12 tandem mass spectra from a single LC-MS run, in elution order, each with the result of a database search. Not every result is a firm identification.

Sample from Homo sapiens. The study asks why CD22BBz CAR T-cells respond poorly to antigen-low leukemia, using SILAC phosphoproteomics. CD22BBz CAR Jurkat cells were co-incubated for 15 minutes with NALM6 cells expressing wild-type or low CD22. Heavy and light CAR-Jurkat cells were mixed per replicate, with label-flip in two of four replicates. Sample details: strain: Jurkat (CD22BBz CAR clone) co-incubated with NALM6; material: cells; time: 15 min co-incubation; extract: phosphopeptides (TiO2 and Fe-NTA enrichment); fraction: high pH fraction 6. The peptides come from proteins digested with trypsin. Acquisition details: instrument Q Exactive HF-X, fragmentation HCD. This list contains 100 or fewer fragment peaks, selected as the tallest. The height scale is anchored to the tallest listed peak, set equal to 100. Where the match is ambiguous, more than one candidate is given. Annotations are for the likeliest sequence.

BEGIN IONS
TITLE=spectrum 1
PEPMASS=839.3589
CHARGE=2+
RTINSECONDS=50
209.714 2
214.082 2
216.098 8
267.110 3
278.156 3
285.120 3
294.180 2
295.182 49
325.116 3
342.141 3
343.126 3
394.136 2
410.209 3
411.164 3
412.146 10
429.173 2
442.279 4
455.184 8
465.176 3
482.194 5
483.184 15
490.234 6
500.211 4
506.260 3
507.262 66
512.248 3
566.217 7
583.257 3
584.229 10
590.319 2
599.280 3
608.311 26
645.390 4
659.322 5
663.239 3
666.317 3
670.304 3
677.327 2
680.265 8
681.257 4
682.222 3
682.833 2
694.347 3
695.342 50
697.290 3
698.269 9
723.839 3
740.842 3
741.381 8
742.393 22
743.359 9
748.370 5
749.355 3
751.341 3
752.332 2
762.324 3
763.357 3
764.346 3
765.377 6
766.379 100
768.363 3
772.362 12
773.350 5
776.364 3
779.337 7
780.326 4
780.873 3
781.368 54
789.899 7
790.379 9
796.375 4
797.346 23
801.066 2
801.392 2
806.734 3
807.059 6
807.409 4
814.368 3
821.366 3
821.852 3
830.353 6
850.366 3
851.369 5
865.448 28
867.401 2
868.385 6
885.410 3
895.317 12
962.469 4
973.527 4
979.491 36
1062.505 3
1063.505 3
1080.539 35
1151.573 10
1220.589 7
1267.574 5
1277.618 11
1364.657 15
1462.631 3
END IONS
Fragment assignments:
  295.18 y2
  410.21 y3
  507.26 y4
  608.31 y5
  695.34 y6
  766.38 y7
  865.45 y8
  979.49 y9
  1080.54 y10
  1151.57 y11
  1462.63 y14
  216.10 b2
  278.16 y2-NH3
  490.23 y4-NH3
  677.33 y6-H2O
  748.37 y7-H2O
  749.36 y7-NH3
  962.47 y9-NH3
  1063.51 y10-NH3
  1220.59 y12-H3PO4
  1277.62 y13-H3PO4
  1364.66 y14-H3PO4
  682.83 y14-H3PO4++
  285.12 b3-H2O
  342.14 b4-H2O
  343.13 b4-NH3
  429.17 b5-H3PO4
  500.21 b6-H3PO4
  814.37 b9-H3PO4
  895.32 b9-NH3
  885.41 b10-H3PO4
  790.38 precursor-H3PO4++
  830.35 precursor-H2O++
Match: QSSGS(ph)ATNVASTPDNR(+6) (90%)
Bonds covered: 11 of 15 | Protein: CLIP-associating protein 1 (CLASP1, Q7Z460)

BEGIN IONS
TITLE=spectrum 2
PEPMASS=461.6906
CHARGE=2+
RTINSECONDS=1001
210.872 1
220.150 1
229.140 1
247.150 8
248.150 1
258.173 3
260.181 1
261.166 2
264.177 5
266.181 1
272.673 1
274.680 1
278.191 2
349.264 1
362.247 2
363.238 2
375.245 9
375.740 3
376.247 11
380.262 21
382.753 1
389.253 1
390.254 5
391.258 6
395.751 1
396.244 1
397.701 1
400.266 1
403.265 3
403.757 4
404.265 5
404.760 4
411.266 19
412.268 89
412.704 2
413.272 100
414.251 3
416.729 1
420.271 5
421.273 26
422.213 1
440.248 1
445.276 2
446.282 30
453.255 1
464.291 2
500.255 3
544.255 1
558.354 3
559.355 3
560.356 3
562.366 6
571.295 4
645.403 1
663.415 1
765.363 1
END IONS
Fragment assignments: nothing assigned
Match: unassigned

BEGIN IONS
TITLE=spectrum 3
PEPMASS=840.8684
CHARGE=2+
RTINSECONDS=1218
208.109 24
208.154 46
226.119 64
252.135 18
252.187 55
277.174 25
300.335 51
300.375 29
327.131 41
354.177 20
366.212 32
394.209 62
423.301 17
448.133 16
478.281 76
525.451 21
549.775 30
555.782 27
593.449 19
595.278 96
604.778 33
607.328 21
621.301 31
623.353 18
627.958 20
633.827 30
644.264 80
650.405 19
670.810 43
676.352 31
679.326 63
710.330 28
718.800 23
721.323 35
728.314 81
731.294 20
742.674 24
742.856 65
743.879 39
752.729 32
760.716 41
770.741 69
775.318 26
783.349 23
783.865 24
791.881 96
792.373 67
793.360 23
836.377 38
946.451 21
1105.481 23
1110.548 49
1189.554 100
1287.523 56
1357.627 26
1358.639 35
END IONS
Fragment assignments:
  252.19 y2
  478.28 y4
  607.33 y5
  1287.52 y10
  644.26 y10++
  728.31 y12++
  226.12 b3
  394.21 b5
  676.35 y6-H3PO4
  836.38 y7-H3PO4
  1189.55 y10-H3PO4
  595.28 y10-H3PO4++
  1357.63 y12-H3PO4
  679.33 y12-H3PO4++
  208.11 b3-H2O
  1105.48 b11-H3PO4
  366.21 a5
  791.88 precursor-H3PO4++
  354.18 int(PQQ)
  1358.64 y12-H3PO4 isotope
Match: GPAPAPQQC(cam)S(ph)EPETK(+4) (99%)
Bonds covered: 5 of 14 | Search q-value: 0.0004 | Protein: Rab-like protein 6 (RABL6, Q3YEC7)

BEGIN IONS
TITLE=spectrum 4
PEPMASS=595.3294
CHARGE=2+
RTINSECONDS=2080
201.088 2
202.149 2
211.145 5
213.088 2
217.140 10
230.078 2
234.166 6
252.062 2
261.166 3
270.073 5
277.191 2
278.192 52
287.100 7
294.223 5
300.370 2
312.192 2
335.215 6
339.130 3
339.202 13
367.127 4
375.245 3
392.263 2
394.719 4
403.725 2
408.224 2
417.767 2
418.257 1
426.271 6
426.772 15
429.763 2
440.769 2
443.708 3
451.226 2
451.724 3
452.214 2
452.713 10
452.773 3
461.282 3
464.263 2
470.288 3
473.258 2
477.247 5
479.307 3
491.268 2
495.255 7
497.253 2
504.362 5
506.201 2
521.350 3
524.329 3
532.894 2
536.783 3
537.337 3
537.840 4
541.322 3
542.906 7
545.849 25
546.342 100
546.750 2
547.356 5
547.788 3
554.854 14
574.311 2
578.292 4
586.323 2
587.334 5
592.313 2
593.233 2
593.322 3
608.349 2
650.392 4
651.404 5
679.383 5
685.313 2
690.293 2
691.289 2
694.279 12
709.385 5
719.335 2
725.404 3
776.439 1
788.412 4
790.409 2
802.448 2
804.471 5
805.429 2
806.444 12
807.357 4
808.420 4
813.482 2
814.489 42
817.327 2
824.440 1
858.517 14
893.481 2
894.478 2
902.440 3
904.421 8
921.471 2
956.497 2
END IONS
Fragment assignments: nothing assigned
Match: not identified

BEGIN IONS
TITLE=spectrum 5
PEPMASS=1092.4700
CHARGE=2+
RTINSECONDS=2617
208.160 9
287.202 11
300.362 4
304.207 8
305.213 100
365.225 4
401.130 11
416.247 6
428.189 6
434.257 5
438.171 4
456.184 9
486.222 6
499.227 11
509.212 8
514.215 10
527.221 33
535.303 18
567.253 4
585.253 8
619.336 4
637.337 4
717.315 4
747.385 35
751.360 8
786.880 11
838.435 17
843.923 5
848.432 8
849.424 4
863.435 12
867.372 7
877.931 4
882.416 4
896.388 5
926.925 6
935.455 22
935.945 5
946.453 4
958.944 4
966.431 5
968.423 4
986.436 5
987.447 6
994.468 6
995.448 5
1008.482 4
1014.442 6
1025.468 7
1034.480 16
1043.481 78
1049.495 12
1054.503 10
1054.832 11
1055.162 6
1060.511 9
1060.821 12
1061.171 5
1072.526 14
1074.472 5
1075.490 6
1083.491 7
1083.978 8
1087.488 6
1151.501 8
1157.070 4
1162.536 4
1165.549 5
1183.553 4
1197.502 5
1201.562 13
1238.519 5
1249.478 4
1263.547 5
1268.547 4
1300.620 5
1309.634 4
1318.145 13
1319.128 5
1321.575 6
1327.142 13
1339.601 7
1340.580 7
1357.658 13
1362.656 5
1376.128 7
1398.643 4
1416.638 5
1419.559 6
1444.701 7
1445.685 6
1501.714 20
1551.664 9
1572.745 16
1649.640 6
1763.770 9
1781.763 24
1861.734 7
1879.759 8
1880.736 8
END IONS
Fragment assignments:
  208.16 y2
  305.21 y3
  434.26 y4
  535.30 y5
  747.39 y7
  848.43 y8
  935.46 y9
  1072.53 y10
  1201.56 y11
  1357.66 y13
  1444.70 y14
  1501.71 y15
  751.36 y15++
  1572.75 y16
  786.88 y16++
  926.93 y18++
  1249.48 b12
  1649.64 b16
  287.20 y3-H2O
  416.25 y4-H2O
  1054.50 y10-H2O
  1183.55 y11-H2O
  877.93 y18-H3PO4++
  401.13 b4-H3PO4
  514.22 b5-H3PO4
  585.25 b6-H3PO4
  1014.44 b11-H3PO4
  1151.50 b12-H3PO4
  1419.56 b14-H2O
  1551.66 b16-H3PO4
  1781.76 b18-H3PO4
  1861.73 b18-H2O
  968.42 b20-H3PO4++
  1043.48 precursor-H3PO4++
Match: SEDS(ph)IAGSGVEHSTPDTEPGK(+4) (95%)
Bonds covered: 14 of 20 | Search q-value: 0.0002 | Protein: A-kinase anchor protein 12 (AKAP12, Q02952)

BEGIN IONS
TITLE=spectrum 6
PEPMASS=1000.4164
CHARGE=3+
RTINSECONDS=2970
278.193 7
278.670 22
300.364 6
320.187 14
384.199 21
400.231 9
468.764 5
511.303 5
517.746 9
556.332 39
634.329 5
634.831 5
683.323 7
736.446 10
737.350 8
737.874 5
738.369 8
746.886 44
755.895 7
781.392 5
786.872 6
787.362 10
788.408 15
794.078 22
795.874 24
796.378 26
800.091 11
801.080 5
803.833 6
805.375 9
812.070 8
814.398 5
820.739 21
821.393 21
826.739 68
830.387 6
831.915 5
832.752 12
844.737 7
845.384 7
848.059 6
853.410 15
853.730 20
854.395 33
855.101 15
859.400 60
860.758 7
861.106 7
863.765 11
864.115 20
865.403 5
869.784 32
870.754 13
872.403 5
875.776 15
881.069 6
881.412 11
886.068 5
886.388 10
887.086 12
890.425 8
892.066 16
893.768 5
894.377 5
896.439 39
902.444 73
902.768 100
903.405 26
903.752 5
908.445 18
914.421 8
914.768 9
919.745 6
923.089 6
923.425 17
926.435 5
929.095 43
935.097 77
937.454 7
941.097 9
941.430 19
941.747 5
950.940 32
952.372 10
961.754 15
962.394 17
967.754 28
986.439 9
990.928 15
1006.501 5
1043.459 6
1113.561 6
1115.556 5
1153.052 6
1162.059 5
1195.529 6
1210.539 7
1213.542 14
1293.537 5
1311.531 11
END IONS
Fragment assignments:
  556.33 y4
  278.67 y4++
  737.35 y5
  683.32 y11++
  795.87 y13++
  986.44 y16++
  320.19 y5-H3PO4++
  517.75 y8-NH3++
  634.33 y11-H3PO4++
  746.89 y13-H3PO4++
  786.87 y13-H2O++
  787.36 y13-NH3++
  830.39 y14-H3PO4++
  937.45 y16-H3PO4++
  967.75 precursor-H3PO4+++
  634.83 y11-H3PO4++ isotope
  796.38 y13++ isotope
Match: SGT(ph)PPRQGS(ph)ITS(ph)PQANEQSVT(ph)PQRR (35%); S(ph)GT(ph)PPRQGSITS(ph)PQANEQSVT(ph)PQRR (30%); S(ph)GTPPRQGS(ph)ITS(ph)PQANEQSVT(ph)PQRR (20%)
Too few site-determining ions to place the modification firmly.
Protein: Serine/arginine repetitive matrix protein 2 (SRRM2, Q9UQ35)

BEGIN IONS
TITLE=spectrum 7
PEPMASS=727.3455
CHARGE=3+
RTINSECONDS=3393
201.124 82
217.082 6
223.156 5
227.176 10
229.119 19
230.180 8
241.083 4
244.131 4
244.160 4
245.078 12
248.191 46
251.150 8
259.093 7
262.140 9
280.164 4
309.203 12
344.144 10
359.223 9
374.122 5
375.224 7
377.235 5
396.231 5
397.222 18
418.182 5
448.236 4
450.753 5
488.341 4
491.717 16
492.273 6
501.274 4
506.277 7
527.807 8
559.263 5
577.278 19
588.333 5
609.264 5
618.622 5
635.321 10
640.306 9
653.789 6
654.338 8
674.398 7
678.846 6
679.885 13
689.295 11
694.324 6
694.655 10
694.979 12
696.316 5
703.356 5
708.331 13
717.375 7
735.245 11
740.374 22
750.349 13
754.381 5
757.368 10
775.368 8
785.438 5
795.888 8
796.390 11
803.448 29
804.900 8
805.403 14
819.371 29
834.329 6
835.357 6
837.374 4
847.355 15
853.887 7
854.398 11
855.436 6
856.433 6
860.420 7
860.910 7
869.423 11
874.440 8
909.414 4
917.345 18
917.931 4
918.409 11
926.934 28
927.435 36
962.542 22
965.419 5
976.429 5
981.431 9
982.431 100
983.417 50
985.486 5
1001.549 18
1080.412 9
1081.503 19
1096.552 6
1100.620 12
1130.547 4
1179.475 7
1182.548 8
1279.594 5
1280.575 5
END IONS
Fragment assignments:
  248.19 y2
  377.24 y3
  506.28 y4
  635.32 y5
  750.35 y6
  917.35 y7
  1080.41 y8
  1179.48 y9
  689.30 y11++
  227.18 b2
  488.34 b4
  674.40 b6
  803.45 b7
  450.75 b8++
  1001.55 b9
  501.27 b9++
  1100.62 b10
  230.18 y2-H2O
  359.22 y3-H2O
  819.37 y7-H3PO4
  982.43 y8-H3PO4
  491.72 y8-H3PO4++
  1081.50 y9-H3PO4
  1182.55 y10-H3PO4
  1279.59 y11-H3PO4
  640.31 y11-H3PO4++
  785.44 b7-H2O
  492.27 b9-H2O++
  917.93 b16-H3PO4++
  374.12 int(DEE)
  448.24 int(K(+4)EGE)
Match: LLK(+4)EGEEPTVYS(ph)DEEEPK(+4) (99%)
Bonds covered: 13 of 17 | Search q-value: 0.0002 | Protein: Membrane-associated progesterone receptor component 1 (PGRMC1, O00264)

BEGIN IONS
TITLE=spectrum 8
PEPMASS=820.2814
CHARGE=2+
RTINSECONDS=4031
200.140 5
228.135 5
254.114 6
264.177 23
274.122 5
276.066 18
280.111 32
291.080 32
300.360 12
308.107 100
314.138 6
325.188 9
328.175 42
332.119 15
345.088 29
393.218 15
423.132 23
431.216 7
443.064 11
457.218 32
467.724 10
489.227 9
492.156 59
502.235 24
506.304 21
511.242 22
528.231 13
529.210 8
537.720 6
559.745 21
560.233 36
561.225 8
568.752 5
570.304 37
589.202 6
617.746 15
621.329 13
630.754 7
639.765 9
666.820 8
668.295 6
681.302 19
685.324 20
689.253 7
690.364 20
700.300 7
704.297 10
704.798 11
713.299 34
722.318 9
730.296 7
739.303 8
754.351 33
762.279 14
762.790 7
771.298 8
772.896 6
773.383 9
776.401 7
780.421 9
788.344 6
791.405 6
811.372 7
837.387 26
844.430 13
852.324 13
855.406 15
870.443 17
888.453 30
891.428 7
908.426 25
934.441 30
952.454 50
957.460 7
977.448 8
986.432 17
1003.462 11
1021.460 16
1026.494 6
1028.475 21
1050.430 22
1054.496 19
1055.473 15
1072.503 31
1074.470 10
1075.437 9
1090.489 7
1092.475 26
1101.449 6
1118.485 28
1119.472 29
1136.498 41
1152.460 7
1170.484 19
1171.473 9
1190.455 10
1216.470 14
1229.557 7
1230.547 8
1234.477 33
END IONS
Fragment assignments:
  328.18 y2
  457.22 y3
  570.30 y4
  685.32 y5
  852.32 y6
  1050.43 y8
  308.11 b2
  423.13 b3
  264.18 y2-CH4SO
  393.22 y3-CH4SO
  506.30 y4-CH4SO
  621.33 y5-CH4SO
  668.30 y5-NH3
  754.35 y6-H3PO4
  855.41 y7-H3PO4
  952.45 y8-H3PO4
  986.43 y8-CH4SO
  560.23 y9-H3PO4++
  1234.48 y10-H3PO4
  617.75 y10-H3PO4++
  492.16 b4-H3PO4
  589.20 b5-H3PO4
  280.11 a2
  771.30 precursor-H3PO4++
  443.06 int(C(cam)DS(ph))
Match: FC(cam)DS(ph)PTS(ph)DLEM(ox)R(+6) (98%)
Bonds covered: 8 of 11 | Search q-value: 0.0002 | Protein: Zinc finger protein 609 (ZNF609, O15014)

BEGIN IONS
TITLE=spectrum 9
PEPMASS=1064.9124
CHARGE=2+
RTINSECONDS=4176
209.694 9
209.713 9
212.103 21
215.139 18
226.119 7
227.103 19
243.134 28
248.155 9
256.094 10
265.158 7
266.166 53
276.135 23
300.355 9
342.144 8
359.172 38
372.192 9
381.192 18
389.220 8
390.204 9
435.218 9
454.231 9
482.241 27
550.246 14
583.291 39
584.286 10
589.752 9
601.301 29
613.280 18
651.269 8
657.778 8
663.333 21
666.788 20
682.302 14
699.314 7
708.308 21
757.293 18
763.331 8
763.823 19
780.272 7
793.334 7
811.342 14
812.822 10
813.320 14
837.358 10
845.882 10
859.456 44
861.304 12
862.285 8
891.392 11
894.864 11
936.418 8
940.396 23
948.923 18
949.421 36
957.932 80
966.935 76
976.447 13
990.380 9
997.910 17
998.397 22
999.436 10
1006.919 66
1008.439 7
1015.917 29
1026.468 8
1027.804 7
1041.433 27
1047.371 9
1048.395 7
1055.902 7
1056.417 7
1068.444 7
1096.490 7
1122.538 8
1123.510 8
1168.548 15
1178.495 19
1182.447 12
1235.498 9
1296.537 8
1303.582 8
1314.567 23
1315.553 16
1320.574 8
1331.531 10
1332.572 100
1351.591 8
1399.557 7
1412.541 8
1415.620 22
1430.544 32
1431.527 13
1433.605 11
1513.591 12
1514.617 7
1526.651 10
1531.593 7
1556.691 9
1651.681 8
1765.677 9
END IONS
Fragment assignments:
  266.17 y2
  381.19 y3
  482.24 y4
  613.28 y5
  780.27 y6
  1430.54 y12
  243.13 b2
  390.20 b3
  248.16 y2-H2O
  682.30 y6-H3PO4
  811.34 y7-H3PO4
  940.40 y8-H3PO4
  1041.43 y9-H3PO4
  1178.50 y10-H3PO4
  589.75 y10-H3PO4++
  1332.57 y12-H3PO4
  1412.54 y12-H2O
  666.79 y12-H3PO4++
  1513.59 y13-H3PO4
  757.29 y13-H3PO4++
  861.30 y14-H2O++
  894.86 y15-H3PO4++
  372.19 b3-H2O
  601.30 b5-H3PO4
  1331.53 b11-H2O
  1765.68 b15-H3PO4
  215.14 a2
  1015.92 precursor-H3PO4++
  1055.90 precursor-H2O++
  389.22 int(LFQ)
  651.27 int(PGHTEE)
Match: ELFQT(ph)PGHTEES(ph)MTDDK(+4) (99%)
Bonds covered: 8 of 16 | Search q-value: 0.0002 | Protein: Proliferation marker protein Ki-67 (MKI67, P46013)

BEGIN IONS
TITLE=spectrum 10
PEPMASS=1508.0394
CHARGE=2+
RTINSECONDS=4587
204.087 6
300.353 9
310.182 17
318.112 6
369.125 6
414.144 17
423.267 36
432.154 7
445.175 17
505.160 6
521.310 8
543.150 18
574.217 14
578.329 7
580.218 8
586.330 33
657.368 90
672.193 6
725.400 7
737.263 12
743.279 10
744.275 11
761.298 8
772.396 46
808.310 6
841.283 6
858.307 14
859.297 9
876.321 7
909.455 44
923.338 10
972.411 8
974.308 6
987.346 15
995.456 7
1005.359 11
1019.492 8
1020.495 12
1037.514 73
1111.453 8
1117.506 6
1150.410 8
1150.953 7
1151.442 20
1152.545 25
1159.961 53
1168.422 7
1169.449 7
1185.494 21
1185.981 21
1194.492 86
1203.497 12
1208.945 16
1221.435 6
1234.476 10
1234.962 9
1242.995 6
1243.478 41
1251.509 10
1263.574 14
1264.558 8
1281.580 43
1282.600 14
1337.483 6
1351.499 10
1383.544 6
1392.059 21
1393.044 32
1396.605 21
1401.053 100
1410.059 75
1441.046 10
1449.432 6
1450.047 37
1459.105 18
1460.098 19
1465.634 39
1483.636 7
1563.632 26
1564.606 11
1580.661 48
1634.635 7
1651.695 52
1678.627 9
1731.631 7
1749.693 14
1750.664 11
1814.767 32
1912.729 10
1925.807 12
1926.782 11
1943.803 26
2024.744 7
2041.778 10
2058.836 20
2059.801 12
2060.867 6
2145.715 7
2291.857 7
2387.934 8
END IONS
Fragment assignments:
  310.18 y2
  423.27 y3
  586.33 y4
  657.37 y5
  772.40 y6
  909.46 y7
  1037.51 y8
  1152.55 y9
  1281.58 y10
  1396.61 y11
  1563.63 y12
  1678.63 y13
  1749.69 y14
  1912.73 y15
  2041.78 y16
  318.11 b3
  432.15 b4
  974.31 b8
  1019.49 y8-H2O
  1020.50 y8-NH3
  1263.57 y10-H2O
  1264.56 y10-NH3
  1465.63 y12-H3PO4
  1580.66 y13-H3PO4
  1651.70 y14-H3PO4
  1814.77 y15-H3PO4
  1943.80 y16-H3PO4
  2024.74 y16-NH3
  972.41 y16-H3PO4++
  2058.84 y17-H3PO4
  1111.45 y18-H3PO4++
  1151.44 y18-H2O++
  1243.48 y20-H3PO4++
  414.14 b4-H2O
  761.30 b7-H3PO4
  876.32 b8-H3PO4
  1005.36 b9-H3PO4
  1168.42 b10-H3PO4
  2145.72 b18-H3PO4
  543.15 int(PS(ph)YD)
  672.19 int(PS(ph)YDE)
Match: EGMNPS(ph)YDEYADS(ph)DEDQHDAYLER(+6) (99%)
Bonds covered: 17 of 23 | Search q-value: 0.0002 | Protein: FACT complex subunit SSRP1 (SSRP1, Q08945)

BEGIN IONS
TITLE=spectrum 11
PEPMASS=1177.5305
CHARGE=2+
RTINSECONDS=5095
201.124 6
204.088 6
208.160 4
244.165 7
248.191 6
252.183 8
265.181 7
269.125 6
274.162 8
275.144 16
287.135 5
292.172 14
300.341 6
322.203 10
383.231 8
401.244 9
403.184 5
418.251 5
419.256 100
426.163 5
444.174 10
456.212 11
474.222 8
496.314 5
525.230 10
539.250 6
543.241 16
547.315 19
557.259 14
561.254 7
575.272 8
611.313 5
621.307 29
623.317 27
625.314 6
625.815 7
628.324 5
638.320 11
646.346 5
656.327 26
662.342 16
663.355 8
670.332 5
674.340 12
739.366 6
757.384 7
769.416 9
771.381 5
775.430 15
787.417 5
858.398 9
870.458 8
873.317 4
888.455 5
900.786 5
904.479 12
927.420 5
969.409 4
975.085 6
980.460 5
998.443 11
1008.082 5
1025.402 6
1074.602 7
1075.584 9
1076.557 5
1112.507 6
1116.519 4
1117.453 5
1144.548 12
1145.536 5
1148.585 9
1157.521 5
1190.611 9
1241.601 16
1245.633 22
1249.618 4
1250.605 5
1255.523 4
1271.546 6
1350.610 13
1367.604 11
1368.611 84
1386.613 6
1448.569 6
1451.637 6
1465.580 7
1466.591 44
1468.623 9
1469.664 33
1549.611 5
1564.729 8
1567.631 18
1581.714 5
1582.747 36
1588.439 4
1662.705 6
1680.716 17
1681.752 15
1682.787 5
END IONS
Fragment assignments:
  252.18 y2
  383.23 y3
  496.31 y4
  771.38 y6
  858.40 y7
  1025.40 y8
  1466.59 y12
  1567.63 y13
  1680.72 y14
  201.12 b2
  403.18 b4
  474.22 b5
  575.27 b6
  674.34 b7
  787.42 b8
  888.46 b9
  927.42 y8-H3PO4
  1157.52 y10-H3PO4
  1271.55 y11-H3PO4
  1368.61 y12-H3PO4
  1448.57 y12-H2O
  1469.66 y13-H3PO4
  1549.61 y13-H2O
  1582.75 y14-H3PO4
  1662.71 y14-H2O
  456.21 b5-H2O
  557.26 b6-H2O
  656.33 b7-H2O
  769.42 b8-H2O
  870.46 b9-H2O
  646.35 a7
Match: LSSDATVLTPNTES(ph)SC(cam)DLMTK(+4) (85%); LSSDATVLTPNTESS(ph)C(cam)DLMTK(+4) (10%)
Too few site-determining ions to place the modification firmly.
Bonds covered: 13 of 20 | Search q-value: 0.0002 | Protein: AP-1 complex-associated regulatory protein (AP1AR, Q63HQ0)

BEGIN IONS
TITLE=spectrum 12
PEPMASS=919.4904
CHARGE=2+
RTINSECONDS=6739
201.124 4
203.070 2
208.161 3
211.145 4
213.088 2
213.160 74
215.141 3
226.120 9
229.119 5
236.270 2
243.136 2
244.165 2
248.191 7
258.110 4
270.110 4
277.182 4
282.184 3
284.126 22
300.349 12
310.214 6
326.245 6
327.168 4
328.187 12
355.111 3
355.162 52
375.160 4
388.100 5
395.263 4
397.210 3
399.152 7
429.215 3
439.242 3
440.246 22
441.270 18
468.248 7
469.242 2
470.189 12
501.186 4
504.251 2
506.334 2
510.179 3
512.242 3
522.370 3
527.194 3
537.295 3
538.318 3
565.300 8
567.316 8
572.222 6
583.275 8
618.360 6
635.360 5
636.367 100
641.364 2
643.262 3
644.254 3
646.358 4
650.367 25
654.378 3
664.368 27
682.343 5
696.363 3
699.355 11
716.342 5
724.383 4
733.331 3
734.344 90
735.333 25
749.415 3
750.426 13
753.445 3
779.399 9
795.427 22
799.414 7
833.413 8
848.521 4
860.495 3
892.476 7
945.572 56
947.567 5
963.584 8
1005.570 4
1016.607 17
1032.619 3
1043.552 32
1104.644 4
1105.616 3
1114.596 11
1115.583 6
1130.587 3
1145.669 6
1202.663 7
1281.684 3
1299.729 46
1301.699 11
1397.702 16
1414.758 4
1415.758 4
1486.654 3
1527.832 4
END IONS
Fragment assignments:
  208.16 y2
  375.16 y3
  734.34 y6
  833.41 y7
  1043.55 y9
  1114.60 y10
  1397.70 y13
  699.36 y13++
  213.16 b2
  326.25 b3
  441.27 b4
  538.32 b5
  724.38 b7
  795.43 b8
  892.48 b9
  1005.57 b10
  1104.64 b11
  277.18 y3-H3PO4
  440.25 y4-H3PO4
  636.37 y6-H3PO4
  716.34 y6-H2O
  848.52 y8-H3PO4
  945.57 y9-H3PO4
  1016.61 y10-H3PO4
  1145.67 y11-H3PO4
  1202.66 y12-H3PO4
  1299.73 y13-H3PO4
  650.37 y13-H3PO4++
  1414.76 y14-H3PO4
  1527.83 y15-H3PO4
  201.12 int(LD-CO)
  211.15 int(PL)
  213.09 int(DP)
  229.12 int(LD)
  258.11 int(GEA)
  270.11 int(DPG)
  282.18 int(APL)
  284.13 int(PGE)
  310.21 int(PLV)
  328.19 int(VLD)
  355.16 int(PGEA)
  399.15 int(DPGE)
  506.33 int(PLVPV)
  527.19 int(PVYS(ph))
  565.30 int(PGEAPL)
  1415.76 y14-H3PO4 isotope
Match: LVLDPGEAPLVPVYS(ph)GK(+4) (99%)
Bonds covered: 11 of 16 | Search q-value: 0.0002 | Protein: NFATC2-interacting protein (NFATC2IP, Q8NCF5)